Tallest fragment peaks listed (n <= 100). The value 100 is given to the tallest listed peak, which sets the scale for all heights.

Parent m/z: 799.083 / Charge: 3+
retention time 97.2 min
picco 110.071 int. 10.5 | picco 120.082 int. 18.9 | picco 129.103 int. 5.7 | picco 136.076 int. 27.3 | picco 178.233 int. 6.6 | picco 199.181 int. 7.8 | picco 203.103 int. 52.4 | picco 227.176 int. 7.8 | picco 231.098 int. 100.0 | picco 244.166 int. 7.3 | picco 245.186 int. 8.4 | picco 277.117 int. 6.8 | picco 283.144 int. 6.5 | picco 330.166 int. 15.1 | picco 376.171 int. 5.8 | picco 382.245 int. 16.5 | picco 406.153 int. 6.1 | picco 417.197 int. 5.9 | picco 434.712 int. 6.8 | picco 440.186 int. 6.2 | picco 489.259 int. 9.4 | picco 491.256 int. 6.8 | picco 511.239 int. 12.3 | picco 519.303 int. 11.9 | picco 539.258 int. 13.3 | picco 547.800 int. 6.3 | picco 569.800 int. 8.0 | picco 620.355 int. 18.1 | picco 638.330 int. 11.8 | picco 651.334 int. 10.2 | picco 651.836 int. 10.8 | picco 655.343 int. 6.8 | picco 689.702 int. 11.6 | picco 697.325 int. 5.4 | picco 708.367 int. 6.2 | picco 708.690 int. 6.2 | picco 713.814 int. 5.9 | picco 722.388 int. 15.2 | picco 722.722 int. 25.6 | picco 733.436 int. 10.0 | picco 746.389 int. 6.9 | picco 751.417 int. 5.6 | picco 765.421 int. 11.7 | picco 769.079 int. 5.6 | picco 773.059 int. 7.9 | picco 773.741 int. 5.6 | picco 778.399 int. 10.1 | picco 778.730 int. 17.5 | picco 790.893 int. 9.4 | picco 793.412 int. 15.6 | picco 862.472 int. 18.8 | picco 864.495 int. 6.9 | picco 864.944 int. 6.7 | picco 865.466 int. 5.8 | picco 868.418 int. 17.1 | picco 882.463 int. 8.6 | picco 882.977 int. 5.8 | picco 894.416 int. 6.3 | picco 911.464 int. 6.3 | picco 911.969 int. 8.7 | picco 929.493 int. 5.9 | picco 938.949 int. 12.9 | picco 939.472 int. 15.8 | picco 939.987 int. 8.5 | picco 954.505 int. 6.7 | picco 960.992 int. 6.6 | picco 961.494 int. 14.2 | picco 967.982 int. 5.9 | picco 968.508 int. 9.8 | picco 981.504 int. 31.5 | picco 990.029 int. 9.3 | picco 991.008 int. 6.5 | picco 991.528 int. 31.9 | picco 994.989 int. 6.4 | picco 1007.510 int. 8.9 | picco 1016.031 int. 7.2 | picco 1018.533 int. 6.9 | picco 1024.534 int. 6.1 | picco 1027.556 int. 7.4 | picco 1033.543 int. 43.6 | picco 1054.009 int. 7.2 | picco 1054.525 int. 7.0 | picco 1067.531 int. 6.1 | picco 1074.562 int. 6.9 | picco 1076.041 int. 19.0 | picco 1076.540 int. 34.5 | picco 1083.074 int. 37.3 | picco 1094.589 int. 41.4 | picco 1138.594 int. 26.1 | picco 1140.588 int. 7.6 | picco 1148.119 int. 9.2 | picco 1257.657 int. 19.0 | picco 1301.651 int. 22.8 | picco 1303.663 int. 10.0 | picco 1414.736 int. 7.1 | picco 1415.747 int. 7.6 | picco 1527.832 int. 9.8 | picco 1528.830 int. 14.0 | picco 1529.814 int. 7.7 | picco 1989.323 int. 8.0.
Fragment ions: 231.098 b2, 203.103 a2, 1033.543 y17 2+, 1094.589 b10, 1083.074 y18 2+, 1076.540 b18 2+ isotope, 991.528 y8, 981.504 b9, 136.076 Y immonium, 1138.594 y9, 722.722 y18 3+ isotope, 1301.651 y10, 1076.041 b18 2+, 1257.657 b11, 120.082 F immonium, 862.472 y7, 620.355 y5, 868.418 b8, 382.245 y3, 793.412 precursor-NH3 3+, 722.388 y18 3+, 330.166 b3, 1528.830 y12 isotope, 519.303 y4, 651.836 y10 2+ isotope, 110.071 H immonium, 651.334 y10 2+, 733.436 y6, 1527.832 y12, 489.259 int LTHH, 990.029 y16 2+, 1007.510 b17 2+, 245.186 y2, 569.800 y9 2+, 227.176 y2-H2O, 1415.747 y11 isotope, 1414.736 y11, 1074.562 y18-NH3 2+, 277.117 int FE, 491.256 b9 2+, 434.712 b8 2+, 547.800 b10 2+, 440.186 int YFE, 1024.534 y17-H2O 2+, 1067.531 b18-NH3 2+, 417.197 b4, 376.171 b7-H2O 2+
Plausible peptides:
1) TEVSTNHVLIYFEELTHHIL | 99%
Formula: C110H167N27O33
Theoretical neutral mass: 2394.2220 Da
Bond coverage: 14 of 19
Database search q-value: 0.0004
Precursor neutral mass: 2394.227 Da
Cleavage: one end was not made by the enzyme
Order taken from the database: T1-E2, T5-V8

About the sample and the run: Enzymatic digestion was performed using trypsin. Setup: Orbitrap Fusion Lumos, HCD.